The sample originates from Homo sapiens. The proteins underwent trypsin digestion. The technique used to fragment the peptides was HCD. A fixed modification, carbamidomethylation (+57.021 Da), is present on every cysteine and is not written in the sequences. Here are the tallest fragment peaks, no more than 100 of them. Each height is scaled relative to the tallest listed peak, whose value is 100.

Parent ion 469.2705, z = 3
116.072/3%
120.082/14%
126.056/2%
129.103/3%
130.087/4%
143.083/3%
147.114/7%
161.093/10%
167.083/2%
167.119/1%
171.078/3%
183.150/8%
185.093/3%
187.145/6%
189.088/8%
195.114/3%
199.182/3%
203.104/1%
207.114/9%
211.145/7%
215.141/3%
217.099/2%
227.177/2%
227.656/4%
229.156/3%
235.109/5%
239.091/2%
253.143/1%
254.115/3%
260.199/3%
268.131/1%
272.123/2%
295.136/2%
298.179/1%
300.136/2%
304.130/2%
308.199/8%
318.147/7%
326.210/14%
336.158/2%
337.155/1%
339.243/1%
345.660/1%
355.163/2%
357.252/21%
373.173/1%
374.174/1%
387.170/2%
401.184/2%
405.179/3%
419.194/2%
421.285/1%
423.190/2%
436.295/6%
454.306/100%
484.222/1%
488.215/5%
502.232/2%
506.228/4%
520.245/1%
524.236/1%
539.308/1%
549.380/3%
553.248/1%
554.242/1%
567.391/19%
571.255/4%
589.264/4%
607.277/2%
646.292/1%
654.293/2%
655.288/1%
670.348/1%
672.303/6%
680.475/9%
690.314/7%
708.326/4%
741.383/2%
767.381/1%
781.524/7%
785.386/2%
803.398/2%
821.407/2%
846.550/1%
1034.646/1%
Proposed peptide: TSFSTTTLLPPIK (near certain)
PTMs: none | Formula: C65H108N14O20 | Monoisotopic mass: 1404.7864 Da | Backbone bonds with an ion: 11 of 12 | From protein: Interleukin-17 receptor B (IL17RB, Q9NRM6) | Species: Homo sapiens | Neutral mass: 1404.790 Da | Stretches of unproven order: T1-S2
Peaks accounted for: y1 (147.114); y2 (260.199); y3 (357.252); y4 (454.306); y4²⁺ (227.656); y5 (567.391); y6 (680.475); y7 (781.524); b2 (189.088); b3 (336.158); b4 (423.190); b5 (524.236); y1-H2O (129.103); y1-NH3 (130.087); y3-H2O (339.243); y4-H2O (436.295); b2-H2O (171.078); b3-H2O (318.147); b4-H2O (405.179); b5-H2O (506.228); b6-H2O (607.277); b7-H2O (708.326); b8-H2O (821.407); a2 (161.093); int PP-CO (167.119); int LP-CO (183.150); int TT-H2O (185.093); int TL-CO (187.145); int PP (195.114); int LL-CO (199.182); int TT (203.104); int SF-CO (207.114); int LP (211.145); int TL (215.141); int SF-H2O (217.099); int LL (227.177); int SF (235.109); int LPP (308.199); int LLPP (421.285); Imm-F (120.082)